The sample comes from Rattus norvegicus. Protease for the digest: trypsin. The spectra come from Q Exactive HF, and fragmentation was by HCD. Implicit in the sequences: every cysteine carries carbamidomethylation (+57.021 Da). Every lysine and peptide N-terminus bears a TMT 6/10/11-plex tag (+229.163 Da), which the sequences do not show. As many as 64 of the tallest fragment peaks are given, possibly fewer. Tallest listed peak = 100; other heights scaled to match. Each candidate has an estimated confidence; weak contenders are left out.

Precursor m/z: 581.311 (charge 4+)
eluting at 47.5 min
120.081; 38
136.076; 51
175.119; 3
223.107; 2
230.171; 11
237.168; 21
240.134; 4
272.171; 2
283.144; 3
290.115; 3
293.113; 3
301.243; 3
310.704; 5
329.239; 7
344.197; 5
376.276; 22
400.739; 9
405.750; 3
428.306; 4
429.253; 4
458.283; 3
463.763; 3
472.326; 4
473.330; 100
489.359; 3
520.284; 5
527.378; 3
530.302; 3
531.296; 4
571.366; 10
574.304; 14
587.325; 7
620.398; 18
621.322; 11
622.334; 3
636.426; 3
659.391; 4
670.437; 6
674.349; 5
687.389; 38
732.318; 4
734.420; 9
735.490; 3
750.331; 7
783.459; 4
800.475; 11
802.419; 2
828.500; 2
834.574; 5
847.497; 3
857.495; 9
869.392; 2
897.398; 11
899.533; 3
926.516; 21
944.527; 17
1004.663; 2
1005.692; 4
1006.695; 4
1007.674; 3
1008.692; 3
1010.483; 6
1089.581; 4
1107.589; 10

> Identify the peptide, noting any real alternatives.
DLLVTGAYEITDQSGGAGGLR
Chance of being right: 0.99

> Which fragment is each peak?
136.08 is Y immonium, 175.12 is y1, 230.17 is whole tag, 458.28 is b2, 530.30 is y6, 571.37 is b3, 587.33 is y7, 670.44 is b4, 674.35 is y8, 802.42 is y9, 828.50 is b6, 899.53 is b7

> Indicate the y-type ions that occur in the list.
y1, y6, y7, y8 and y9.